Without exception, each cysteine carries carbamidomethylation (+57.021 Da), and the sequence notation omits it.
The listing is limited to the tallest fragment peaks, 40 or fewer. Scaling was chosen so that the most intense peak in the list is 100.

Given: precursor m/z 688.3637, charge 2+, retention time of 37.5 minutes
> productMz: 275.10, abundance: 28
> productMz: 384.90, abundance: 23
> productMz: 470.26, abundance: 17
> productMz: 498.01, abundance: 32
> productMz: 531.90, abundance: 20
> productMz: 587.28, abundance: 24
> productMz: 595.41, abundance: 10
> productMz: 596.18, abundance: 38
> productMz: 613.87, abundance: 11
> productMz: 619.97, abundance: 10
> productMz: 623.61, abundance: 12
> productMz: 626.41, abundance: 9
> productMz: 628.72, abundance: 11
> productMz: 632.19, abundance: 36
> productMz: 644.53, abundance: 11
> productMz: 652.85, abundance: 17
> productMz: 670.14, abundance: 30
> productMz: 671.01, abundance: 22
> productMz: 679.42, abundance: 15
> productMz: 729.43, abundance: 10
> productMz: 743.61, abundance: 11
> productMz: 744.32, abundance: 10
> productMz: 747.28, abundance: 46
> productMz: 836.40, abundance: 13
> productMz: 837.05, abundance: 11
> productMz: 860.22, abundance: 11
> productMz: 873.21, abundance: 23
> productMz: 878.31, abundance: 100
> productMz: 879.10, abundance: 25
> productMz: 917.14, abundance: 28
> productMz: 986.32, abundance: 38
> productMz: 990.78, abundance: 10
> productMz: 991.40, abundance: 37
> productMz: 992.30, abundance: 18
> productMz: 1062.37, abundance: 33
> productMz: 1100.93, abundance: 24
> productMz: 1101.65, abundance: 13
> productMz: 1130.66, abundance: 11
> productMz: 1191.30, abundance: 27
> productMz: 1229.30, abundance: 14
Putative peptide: ALEAIMDELDKK (high)
PTMs: none
Chemical formula: C59H102N14O21S
Monoisotopic mass: 1374.7065 Da
Matched intensity: 66%
Bonds covered: 11 of 11
Precursor neutral mass: 1374.713 Da
Residues the ladder does not order: none
What each peak is:
> productMz: 275.10, abundance: 28, ion: y2
> productMz: 384.90, abundance: 23, ion: b4
> productMz: 470.26, abundance: 17, ion: a5
> productMz: 498.01, abundance: 32, ion: b5
> productMz: 531.90, abundance: 20, ion: y9^2
> productMz: 587.28, abundance: 24, ion: ?
> productMz: 595.41, abundance: 10, ion: ?
> productMz: 596.18, abundance: 38, ion: y10^2
> productMz: 613.87, abundance: 11, ion: ?
> productMz: 619.97, abundance: 10, ion: ?
> productMz: 623.61, abundance: 12, ion: ?
> productMz: 626.41, abundance: 9, ion: ?
> productMz: 628.72, abundance: 11, ion: ?
> productMz: 632.19, abundance: 36, ion: y5
> productMz: 644.53, abundance: 11, ion: ?
> productMz: 652.85, abundance: 17, ion: y11^2
> productMz: 670.14, abundance: 30, ion: ?
> productMz: 671.01, abundance: 22, ion: ?
> productMz: 679.42, abundance: 15, ion: precursor-H2O^2
> productMz: 729.43, abundance: 10, ion: ?
> productMz: 743.61, abundance: 11, ion: ?
> productMz: 744.32, abundance: 10, ion: b7
> productMz: 747.28, abundance: 46, ion: y6
> productMz: 836.40, abundance: 13, ion: ?
> productMz: 837.05, abundance: 11, ion: ?
> productMz: 860.22, abundance: 11, ion: y7-H2O
> productMz: 873.21, abundance: 23, ion: b8
> productMz: 878.31, abundance: 100, ion: y7
> productMz: 879.10, abundance: 25, ion: ?
> productMz: 917.14, abundance: 28, ion: ?
> productMz: 986.32, abundance: 38, ion: b9
> productMz: 990.78, abundance: 10, ion: ?
> productMz: 991.40, abundance: 37, ion: y8
> productMz: 992.30, abundance: 18, ion: y8 13C
> productMz: 1062.37, abundance: 33, ion: y9
> productMz: 1100.93, abundance: 24, ion: ?
> productMz: 1101.65, abundance: 13, ion: ?
> productMz: 1130.66, abundance: 11, ion: ?
> productMz: 1191.30, abundance: 27, ion: y10
> productMz: 1229.30, abundance: 14, ion: b11

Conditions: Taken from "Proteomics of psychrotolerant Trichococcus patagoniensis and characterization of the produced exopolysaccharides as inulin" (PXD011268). The sample was obtained from Trichococcus patagoniensis. Sample conditions: strain: DSM 18806T; material: cells; treatment: growth at 30 °C; extract: French press lysate, in-gel tryptic digest; fraction: gel slice d. Proteins were subjected to digestion with trypsin. Spectra were acquired by CID fragmentation; the instrument was LTQ Orbitrap. Low-resolution MS/MS; allow 0.5 m/z on fragment masses.